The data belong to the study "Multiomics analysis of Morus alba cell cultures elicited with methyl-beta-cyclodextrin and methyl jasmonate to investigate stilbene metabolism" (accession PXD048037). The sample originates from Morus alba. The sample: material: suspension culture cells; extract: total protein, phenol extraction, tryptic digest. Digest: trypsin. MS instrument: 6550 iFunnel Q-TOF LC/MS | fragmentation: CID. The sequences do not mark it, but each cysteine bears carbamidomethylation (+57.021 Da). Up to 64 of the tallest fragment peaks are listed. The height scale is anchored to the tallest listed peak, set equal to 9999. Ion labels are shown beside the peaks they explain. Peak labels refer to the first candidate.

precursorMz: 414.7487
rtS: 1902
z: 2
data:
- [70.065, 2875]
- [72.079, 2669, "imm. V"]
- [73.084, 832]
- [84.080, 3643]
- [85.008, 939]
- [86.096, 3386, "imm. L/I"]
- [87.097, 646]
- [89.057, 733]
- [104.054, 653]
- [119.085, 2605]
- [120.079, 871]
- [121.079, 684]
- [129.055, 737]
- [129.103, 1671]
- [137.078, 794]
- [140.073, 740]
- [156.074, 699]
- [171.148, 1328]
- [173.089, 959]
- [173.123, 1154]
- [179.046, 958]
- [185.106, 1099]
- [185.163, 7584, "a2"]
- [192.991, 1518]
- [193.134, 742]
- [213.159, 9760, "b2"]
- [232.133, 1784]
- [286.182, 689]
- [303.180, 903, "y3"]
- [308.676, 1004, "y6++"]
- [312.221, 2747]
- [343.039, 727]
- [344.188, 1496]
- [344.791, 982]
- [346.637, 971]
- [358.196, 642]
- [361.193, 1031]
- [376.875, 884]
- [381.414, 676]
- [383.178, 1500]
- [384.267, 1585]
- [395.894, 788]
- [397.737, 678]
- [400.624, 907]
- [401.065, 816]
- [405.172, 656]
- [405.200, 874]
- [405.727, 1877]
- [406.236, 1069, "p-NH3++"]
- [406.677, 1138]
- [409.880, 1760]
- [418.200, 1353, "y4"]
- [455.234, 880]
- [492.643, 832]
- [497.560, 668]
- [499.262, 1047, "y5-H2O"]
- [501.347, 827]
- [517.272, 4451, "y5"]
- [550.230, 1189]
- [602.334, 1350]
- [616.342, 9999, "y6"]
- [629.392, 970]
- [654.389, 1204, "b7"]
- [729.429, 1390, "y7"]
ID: VLVVDAGR
Assignment confidence: 95%
Close rivals: none close
Modified residues: none
Monoisotopic mass: 827.4865 Da
Mass error: -4.4 ppm
Explained intensity: 44%
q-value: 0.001
Source protein: ABC-type xenobiotic transporter (L484_001439, W9SEQ8)
Measured neutral mass: 827.483 Da
Order not shown by the fragments: A6-G7